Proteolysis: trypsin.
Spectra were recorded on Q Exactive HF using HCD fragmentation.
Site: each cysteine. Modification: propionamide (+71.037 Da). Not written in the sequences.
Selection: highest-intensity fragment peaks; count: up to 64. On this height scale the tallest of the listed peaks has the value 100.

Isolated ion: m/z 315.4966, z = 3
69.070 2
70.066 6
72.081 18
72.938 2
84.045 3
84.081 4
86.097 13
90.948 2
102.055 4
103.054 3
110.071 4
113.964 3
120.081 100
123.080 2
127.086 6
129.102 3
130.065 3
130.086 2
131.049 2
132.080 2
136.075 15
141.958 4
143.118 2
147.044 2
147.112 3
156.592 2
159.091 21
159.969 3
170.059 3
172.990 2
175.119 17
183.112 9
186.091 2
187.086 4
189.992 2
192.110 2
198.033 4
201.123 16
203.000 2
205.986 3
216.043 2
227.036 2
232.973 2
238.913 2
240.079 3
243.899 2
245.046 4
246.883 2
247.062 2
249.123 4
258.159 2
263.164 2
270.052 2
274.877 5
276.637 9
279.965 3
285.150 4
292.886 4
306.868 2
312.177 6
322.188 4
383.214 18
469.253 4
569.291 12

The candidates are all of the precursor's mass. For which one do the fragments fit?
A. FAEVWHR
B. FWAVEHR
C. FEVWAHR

C

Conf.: 90%
Explained peaks: imm. V = 72.081; imm. E-H2O = 84.045; imm. E = 102.055; imm. H = 110.071; imm. F = 120.081; y2++ = 156.592; imm. W = 159.091; y1+ = 175.119; y3++ = 192.110; a2+ = 249.123; y4-NH3++ = 276.637; y4++ = 285.150; y2+ = 312.177; y3+ = 383.214; y4+ = 569.291